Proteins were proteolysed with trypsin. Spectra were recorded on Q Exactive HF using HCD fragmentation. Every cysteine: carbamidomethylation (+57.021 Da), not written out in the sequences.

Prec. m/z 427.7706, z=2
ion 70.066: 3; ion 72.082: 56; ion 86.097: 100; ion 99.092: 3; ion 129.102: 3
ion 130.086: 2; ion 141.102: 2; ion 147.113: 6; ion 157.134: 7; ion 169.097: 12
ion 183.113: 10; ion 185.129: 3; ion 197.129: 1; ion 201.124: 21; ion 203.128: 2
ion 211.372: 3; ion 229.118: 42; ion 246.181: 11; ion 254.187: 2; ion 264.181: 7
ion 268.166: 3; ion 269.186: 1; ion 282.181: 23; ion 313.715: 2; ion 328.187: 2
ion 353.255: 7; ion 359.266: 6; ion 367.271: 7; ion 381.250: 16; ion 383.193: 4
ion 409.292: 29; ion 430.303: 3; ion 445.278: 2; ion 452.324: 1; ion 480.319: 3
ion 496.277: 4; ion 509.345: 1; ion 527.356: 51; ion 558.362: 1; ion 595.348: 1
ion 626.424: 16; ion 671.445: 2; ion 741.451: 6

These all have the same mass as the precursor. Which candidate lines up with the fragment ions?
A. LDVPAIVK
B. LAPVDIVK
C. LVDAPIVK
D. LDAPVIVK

Selected: A, LDVPAIVK. Compare the matched b and y ions: 12 for A, 8 for B, 8 for C and 8 for D.

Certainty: near certain
Fragment matches:
70.07,imm P
72.08,imm V
86.10,imm L/I
129.10,y1-H2O
130.09,y1-NH3
141.10,int. PA-CO
147.11,y1
157.13,int. AI-CO
169.10,int. PA
185.13,int. AI
197.13,int. VP
201.12,a2
229.12,b2
246.18,y2
264.18,y5++
268.17,int. VPA
282.18,int. PAI
313.72,y6++
328.19,b3
359.27,y3
381.25,int. VPAI
383.19,int. DVPA
430.30,y4
496.28,b5
527.36,y5
626.42,y6
741.45,y7